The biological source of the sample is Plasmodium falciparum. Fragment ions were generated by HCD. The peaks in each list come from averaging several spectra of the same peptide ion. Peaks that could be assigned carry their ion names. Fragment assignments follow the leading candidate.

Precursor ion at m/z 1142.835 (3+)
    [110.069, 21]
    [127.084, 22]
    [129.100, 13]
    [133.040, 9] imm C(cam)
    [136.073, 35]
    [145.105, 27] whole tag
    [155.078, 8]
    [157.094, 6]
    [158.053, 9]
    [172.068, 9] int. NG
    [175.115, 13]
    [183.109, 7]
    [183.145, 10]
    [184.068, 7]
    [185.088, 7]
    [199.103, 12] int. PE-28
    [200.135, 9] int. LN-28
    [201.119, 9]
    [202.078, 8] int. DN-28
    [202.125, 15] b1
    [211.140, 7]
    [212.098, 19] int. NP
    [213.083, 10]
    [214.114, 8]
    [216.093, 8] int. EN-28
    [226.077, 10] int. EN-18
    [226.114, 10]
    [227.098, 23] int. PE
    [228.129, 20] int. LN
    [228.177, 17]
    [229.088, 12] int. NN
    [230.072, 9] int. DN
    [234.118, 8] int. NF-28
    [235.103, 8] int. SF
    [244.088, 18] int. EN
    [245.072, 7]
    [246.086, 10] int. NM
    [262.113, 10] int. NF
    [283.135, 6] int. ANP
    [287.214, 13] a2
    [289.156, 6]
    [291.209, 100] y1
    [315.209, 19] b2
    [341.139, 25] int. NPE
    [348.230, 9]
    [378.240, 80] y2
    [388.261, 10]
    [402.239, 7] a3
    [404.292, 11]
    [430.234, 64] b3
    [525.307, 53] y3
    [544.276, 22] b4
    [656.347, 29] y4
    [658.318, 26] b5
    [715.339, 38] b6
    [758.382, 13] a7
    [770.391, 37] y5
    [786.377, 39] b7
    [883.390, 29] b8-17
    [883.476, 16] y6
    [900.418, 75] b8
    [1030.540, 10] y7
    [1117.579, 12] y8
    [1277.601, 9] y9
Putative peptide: [+144.1021]-GIDNNGANPENFDDGTENMC[+57.0215]SFLNMFSK[+144.1021] [99%]
PTMs: an iTRAQ 4-plex tag on the N-terminus, carbamidomethylation on C20 and an iTRAQ 4-plex tag on K28
Molecular formula: C138[13C]6H216N38[15N]2O51S3
Calculated mass: 3425.4842 Da
Matched intensity: 79%
Protein: MATH and LRR domain-containing protein PFE0570w (PFE0570w, Q8I3Z1)
Location: 2297-2324